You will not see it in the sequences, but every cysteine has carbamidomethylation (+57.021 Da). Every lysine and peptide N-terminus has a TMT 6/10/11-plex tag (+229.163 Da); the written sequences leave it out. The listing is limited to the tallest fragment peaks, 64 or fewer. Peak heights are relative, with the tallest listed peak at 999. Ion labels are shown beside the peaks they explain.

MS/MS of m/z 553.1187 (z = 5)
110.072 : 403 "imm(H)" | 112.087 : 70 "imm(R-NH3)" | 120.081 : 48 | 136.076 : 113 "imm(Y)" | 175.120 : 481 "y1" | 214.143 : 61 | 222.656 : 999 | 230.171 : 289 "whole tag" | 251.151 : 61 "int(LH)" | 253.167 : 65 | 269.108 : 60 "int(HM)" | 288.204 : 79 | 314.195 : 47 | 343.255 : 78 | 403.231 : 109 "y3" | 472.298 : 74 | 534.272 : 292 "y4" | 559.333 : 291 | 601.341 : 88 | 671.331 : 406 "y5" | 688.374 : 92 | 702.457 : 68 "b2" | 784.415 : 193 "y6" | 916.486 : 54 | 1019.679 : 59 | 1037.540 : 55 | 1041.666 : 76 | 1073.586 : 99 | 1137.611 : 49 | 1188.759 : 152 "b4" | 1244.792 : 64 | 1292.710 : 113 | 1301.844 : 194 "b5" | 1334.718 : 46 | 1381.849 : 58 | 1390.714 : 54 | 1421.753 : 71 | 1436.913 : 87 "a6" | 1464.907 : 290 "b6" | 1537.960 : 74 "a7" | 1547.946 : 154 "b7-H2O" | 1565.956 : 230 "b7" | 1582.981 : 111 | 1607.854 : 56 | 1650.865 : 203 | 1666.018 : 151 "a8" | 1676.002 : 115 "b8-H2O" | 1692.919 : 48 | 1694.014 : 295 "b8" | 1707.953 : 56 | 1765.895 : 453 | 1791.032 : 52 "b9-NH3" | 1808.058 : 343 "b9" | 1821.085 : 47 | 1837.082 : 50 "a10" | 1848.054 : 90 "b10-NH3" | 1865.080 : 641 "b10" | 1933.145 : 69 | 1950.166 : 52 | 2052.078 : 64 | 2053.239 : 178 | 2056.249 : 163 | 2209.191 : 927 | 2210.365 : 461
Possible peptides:
* KDKELYTQNGILHMLDR (very high)
Elemental formula: C114[13C]12H208N29[15N]3O34S
Monoisotopic mass: 2760.5565 Da
Explained intensity: 49%
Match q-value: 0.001
Source protein: RNA polymerase II subunit A C-terminal domain phosphatase SSU72 (SSU72, Q9NP77)
Protein positions: 71-87

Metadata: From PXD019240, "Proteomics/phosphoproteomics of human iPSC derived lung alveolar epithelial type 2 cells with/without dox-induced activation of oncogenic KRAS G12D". The sample was obtained from Homo sapiens. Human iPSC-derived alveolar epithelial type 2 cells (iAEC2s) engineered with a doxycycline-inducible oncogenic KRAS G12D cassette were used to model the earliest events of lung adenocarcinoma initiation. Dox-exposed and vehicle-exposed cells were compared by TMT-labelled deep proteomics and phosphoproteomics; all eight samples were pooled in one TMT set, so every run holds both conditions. Recorded for this sample: strain: iPSC line with NKX2-1 GFP and SFTPC tdTomato reporters; material: iPSC-derived alveolar epithelial type 2 cells; genotype: doxycycline-inducible KRAS G12D in AAVS1; extract: whole proteome; tmt mix: doxycycline vs vehicle. Proteins were cut into peptides with trypsin. The data come from Q Exactive HF-X. These are deconvoluted peaks, so an ion of higher charge, the precursor included, can appear at its 1+ m/z.